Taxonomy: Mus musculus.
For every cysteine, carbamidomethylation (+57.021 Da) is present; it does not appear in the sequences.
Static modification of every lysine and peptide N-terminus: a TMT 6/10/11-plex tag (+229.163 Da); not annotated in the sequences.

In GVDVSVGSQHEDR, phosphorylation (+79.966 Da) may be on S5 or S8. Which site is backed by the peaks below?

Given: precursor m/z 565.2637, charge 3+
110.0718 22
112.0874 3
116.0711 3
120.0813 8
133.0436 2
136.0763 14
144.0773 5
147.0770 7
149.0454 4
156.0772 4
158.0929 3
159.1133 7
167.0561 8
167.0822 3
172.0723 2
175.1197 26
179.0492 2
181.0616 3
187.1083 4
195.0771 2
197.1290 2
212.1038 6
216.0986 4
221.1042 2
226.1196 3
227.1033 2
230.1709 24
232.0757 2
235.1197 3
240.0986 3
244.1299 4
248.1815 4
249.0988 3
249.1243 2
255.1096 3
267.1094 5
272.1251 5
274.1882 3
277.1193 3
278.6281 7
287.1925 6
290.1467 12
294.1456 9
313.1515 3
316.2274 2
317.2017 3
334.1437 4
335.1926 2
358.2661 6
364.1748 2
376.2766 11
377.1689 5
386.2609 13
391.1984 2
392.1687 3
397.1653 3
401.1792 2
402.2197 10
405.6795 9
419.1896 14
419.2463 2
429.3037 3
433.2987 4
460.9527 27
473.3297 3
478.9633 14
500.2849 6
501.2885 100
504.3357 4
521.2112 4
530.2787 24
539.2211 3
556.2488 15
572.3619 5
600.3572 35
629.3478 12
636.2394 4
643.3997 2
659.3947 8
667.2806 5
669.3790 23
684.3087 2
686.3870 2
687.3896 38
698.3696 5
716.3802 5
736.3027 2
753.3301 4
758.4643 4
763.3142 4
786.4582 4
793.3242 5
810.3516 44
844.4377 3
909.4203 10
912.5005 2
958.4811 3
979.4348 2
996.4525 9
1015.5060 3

Compatible with b5 at 687.3896 and b6 at 786.4582: S8. Not compatible: S5. S8 is the site: GVDVSVGS[Phospho]QHEDR.

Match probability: 0.99
Fragment ions: 175.1197 y1; 290.1467 y2; 419.1896 y3; 556.2488 y4; 278.6281 y4²⁺; 684.3087 y5; 287.1925 b1; 386.2609 b2; 501.2885 b3; 600.3572 b4; 687.3896 b5; 786.4582 b6; 158.0929 y1-NH3; 401.1792 y3-H2O; 539.2211 y4-NH3; 667.2806 y5-NH3; 334.1437 y5-NH3²⁺; 753.3301 y6-H3PO4; 377.1689 y6-H3PO4²⁺; 810.3516 y7-H3PO4; 405.6795 y7-H3PO4²⁺; 909.4203 y8-H3PO4; 996.4525 y9-H3PO4; 669.3790 b5-H2O; 912.5005 b8-H3PO4; 358.2661 a2; 572.3619 a4; 659.3947 a5; 758.4643 a6; 159.1133 internal-VS-CO; 187.1083 internal-VS; 226.1196 internal-SVG-H2O; 244.1299 internal-SVG; 249.0988 internal-HE-H2O; 267.1094 internal-HE; 110.0718 immonium H; 112.0874 immonium R-NH3; 230.1709 intact tag